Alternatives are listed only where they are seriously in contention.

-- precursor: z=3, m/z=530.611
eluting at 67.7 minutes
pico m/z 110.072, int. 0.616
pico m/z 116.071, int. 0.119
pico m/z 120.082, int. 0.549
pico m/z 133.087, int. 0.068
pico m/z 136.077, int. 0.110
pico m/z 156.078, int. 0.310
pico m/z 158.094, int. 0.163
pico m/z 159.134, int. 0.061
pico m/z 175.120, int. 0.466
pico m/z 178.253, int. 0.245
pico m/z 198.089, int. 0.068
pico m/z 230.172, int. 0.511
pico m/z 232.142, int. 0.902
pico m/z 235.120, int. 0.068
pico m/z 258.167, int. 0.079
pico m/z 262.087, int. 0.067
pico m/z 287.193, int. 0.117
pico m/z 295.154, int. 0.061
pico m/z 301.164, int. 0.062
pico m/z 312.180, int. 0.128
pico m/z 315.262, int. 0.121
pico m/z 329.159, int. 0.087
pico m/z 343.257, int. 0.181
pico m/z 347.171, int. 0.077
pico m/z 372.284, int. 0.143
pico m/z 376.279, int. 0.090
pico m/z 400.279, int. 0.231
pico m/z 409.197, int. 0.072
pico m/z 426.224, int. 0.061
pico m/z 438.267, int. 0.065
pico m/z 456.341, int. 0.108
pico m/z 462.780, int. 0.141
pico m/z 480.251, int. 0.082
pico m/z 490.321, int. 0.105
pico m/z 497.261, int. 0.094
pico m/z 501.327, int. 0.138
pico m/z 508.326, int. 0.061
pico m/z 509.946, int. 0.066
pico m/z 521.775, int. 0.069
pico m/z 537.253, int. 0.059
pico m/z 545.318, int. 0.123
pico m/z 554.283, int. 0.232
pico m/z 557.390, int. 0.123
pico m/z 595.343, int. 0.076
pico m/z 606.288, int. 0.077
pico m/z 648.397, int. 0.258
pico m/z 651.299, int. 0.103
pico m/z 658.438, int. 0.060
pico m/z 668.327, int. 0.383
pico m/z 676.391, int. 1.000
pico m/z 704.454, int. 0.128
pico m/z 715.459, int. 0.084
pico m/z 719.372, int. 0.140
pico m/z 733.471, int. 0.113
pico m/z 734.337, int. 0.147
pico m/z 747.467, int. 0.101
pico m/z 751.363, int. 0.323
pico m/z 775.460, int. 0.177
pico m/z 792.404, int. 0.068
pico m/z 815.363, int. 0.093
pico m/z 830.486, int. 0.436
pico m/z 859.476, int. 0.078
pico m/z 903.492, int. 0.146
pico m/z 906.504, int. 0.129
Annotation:
175.12: y1
312.18: y2
426.22: y3
497.26: y4
554.28: y5
668.33: y6
815.36: y7
287.19: b1
400.28: b2
676.39: b4
775.46: b5
158.09: y1-NH3
295.15: y2-NH3
409.20: y3-NH3
537.25: y5-NH3
651.30: y6-NH3
751.36: y7-CH4SO
372.28: a2
501.33: a3
648.40: a4
747.47: a5
262.09: int. M(ox)N
110.07: imm H
120.08: imm F
230.17: tag ion
Best match: (tmt)-GIEFVM(ox)NGANHR - very high, 99%
Mods: a TMT 6/10/11-plex tag on the N-terminus and oxidation on M6 | Source protein: Chloramphenicol O-acetyltransferase (Dhaf_2233, B8FSQ5) | Residues: 74-85 | Protein's organism: Desulfitobacterium hafniense | Neutral mass: 1588.811 Da

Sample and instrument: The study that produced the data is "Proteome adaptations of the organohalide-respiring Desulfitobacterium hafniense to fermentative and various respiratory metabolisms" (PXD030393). The specimen is from Desulfitobacterium hafniense DCB-2. The protease used was trypsin. Recorded with HCD fragmentation (instrument: Orbitrap Fusion Lumos).